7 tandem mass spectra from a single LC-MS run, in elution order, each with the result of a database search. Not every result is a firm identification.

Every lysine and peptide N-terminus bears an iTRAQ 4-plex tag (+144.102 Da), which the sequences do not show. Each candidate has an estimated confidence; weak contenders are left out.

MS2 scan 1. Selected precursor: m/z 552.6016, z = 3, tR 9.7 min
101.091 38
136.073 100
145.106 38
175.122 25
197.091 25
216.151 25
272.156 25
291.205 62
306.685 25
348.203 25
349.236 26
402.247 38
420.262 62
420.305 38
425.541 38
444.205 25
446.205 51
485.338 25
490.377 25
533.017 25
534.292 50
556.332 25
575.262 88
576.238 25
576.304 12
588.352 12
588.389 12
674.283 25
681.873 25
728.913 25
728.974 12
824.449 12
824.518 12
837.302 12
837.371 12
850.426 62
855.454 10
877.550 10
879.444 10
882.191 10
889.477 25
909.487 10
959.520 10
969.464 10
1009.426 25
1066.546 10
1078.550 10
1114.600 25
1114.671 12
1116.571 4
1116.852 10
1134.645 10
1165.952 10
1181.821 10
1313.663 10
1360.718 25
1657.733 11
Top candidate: EGDEVYGDINEK (very likely, 90%)
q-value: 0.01
Peak labels:
101.091 38 ?
136.073 100 immonium Y
145.106 38 whole tag
175.122 25 ?
197.091 25 ?
216.151 25 ?
272.156 25 ?
291.205 62 y1
306.685 25 ?
348.203 25 ?
349.236 26 ?
402.247 38 y2-H2O
420.262 62 y2
420.305 38 ?
425.541 38 ?
444.205 25 ?
446.205 51 b3
485.338 25 ?
490.377 25 ?
533.017 25 ?
534.292 50 y3
556.332 25 ?
575.262 88 b4
576.238 25 ?
576.304 12 ?
588.352 12 ?
588.389 12 ?
674.283 25 ?
681.873 25 ?
728.913 25 ?
728.974 12 ?
824.449 12 ?
824.518 12 ?
837.302 12 ?
837.371 12 b6
850.426 62 ?
855.454 10 ?
877.550 10 ?
879.444 10 ?
882.191 10 ?
889.477 25 ?
909.487 10 ?
959.520 10 ?
969.464 10 ?
1009.426 25 b8
1066.546 10 ?
1078.550 10 ?
1114.600 25 ?
1114.671 12 ?
1116.571 4 ?
1116.852 10 ?
1134.645 10 ?
1165.952 10 ?
1181.821 10 ?
1313.663 10 ?
1360.718 25 ?
1657.733 11 ?

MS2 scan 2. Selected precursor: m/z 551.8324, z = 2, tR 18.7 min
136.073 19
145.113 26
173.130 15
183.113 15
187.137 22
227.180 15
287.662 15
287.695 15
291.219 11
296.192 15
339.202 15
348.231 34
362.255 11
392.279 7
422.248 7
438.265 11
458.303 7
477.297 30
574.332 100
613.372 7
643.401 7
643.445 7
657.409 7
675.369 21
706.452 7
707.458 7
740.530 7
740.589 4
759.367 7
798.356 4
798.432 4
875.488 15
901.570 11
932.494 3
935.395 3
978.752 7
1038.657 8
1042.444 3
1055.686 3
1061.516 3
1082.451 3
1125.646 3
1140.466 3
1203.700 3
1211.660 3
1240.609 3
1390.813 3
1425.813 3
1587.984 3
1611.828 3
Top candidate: none found

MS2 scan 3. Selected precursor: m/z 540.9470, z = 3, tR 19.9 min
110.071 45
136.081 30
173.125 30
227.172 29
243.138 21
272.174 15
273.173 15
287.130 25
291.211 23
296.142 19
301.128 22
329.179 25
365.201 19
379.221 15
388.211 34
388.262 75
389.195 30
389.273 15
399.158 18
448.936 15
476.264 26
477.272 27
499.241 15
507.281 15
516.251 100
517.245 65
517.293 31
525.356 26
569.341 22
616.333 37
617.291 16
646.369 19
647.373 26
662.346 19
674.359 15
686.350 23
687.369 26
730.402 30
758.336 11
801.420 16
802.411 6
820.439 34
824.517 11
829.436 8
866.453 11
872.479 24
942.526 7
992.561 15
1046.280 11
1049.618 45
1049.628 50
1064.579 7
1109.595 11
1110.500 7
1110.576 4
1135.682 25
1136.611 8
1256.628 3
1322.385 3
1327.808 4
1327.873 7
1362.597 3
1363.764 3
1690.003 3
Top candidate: unidentified

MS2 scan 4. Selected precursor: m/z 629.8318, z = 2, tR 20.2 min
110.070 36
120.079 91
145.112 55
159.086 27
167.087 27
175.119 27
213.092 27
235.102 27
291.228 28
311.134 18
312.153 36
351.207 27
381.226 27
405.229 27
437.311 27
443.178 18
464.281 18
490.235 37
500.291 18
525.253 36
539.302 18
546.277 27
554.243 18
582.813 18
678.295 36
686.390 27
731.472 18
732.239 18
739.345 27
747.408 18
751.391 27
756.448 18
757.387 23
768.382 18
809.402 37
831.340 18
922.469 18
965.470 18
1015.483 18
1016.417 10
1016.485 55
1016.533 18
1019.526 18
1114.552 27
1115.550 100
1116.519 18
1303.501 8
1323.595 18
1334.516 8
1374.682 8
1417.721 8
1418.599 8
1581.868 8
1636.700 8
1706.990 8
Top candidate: no peptide assigned

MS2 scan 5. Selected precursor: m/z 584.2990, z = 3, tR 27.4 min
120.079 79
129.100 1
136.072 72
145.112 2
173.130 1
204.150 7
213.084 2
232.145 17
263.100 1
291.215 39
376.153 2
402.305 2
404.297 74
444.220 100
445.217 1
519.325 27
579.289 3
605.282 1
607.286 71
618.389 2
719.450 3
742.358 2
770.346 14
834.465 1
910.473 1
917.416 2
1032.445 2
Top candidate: not identified

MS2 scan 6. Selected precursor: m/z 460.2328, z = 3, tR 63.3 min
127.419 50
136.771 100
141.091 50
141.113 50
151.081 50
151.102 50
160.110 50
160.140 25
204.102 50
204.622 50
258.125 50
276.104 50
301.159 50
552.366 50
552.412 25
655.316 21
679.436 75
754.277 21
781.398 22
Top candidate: not identified

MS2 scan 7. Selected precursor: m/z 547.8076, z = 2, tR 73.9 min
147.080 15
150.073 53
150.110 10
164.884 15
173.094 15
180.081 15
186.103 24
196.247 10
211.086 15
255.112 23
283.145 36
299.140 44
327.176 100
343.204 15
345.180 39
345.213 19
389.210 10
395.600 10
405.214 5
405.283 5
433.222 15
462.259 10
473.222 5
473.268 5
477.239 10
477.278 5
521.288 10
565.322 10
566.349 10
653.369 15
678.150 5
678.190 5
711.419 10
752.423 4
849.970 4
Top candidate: unidentified

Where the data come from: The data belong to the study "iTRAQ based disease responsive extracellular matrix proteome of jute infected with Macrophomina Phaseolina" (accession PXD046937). Material from Corchorus olitorius was analysed. The study asks how the extracellular matrix (cell wall) proteome of jute seedlings changes over time after infection with the stem rot fungus Macrophomina phaseolina. An uninfected control and samples taken at 24, 48 and 96 hours post infection were labelled with iTRAQ 4-plex, pooled, split by SCX into eight fractions and analysed by LC-MS/MS, with four biological replicates described. Conditions of this sample: run type: fraction series; material: seedling extracellular matrix; extract: CaCl2-extracted cell wall proteins; itraq mix: uninfected control (114), Macrophomina phaseolina infected 24 h (115), 48 h (116), 96 h (117); fraction: SCX fraction 6. Proteins were subjected to digestion with trypsin. MS used: TripleTOF 6600.